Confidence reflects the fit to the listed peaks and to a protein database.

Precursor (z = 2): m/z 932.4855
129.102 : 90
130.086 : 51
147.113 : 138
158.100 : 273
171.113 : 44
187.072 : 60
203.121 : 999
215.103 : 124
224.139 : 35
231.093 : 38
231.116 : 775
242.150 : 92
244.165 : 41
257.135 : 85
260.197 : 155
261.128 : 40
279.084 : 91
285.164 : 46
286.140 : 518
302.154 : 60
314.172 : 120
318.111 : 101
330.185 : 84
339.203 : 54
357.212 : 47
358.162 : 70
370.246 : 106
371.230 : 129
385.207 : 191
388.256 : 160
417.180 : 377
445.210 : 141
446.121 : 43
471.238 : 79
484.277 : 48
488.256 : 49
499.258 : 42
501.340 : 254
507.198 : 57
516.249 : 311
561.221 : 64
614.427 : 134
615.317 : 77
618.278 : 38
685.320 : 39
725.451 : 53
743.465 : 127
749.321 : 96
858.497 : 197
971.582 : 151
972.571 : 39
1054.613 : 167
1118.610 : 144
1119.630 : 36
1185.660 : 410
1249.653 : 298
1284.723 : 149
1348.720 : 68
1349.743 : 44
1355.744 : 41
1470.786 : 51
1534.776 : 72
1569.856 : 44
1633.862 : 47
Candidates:
1. MVVDAVMM[Oxidation]LDELLQLK (98%)
Molecular formula: C81H142N18O25S3
Precursor mass error: +0.5 ppm
Explained intensity: 85%
Bonds covered: 14 of 15
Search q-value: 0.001
Protein match: T-complex protein 1 subunit eta (Cct7, P80313)
What each peak is: 129.102 = y1-H2O; 130.086 = y1-NH3; 147.113 = y1; 171.113 = int(AV); 187.072 = int(DA); 203.121 = a2; 215.103 = int(VD); 231.116 = b2; 242.150 = int(LQ); 260.197 = y2; 261.128 = int(M[Oxidation]L); 279.084 = int(MM[Oxidation]); 286.140 = int(VDA); 302.154 = int(AVM); 314.172 = int(VVD); 330.185 = b3; 358.162 = int(LDE); 370.246 = y3-H2O; 371.230 = y3-NH3; 385.207 = int(VVDA); 388.256 = y3; 417.180 = int(DAVM); 445.210 = b4; 484.277 = int(ELLQ); 488.256 = a5; 501.340 = y4; 507.198 = int(MM[Oxidation]LD); 516.249 = b5; 614.427 = y5; 615.317 = b6; 725.451 = y6-H2O; 743.465 = y6; 858.497 = y7; 971.582 = y8; 1054.613 = y9-CH4SO; 1118.610 = y9; 1185.660 = y10-CH4SO; 1249.653 = y10; 1284.723 = y11-CH4SO; 1348.720 = y11; 1470.786 = y13-CH4SO; 1534.776 = y13; 1569.856 = y14-CH4SO; 1633.862 = y14

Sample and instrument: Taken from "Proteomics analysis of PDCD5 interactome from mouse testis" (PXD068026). The sample was taken from Mus musculus. Sample conditions: material: testis; genotype: wild type; extract: PDCD5 immunoprecipitate. Digestion enzyme: trypsin. MS used: Q Exactive Plus. Note that fragments of known charge are reported as if singly charged.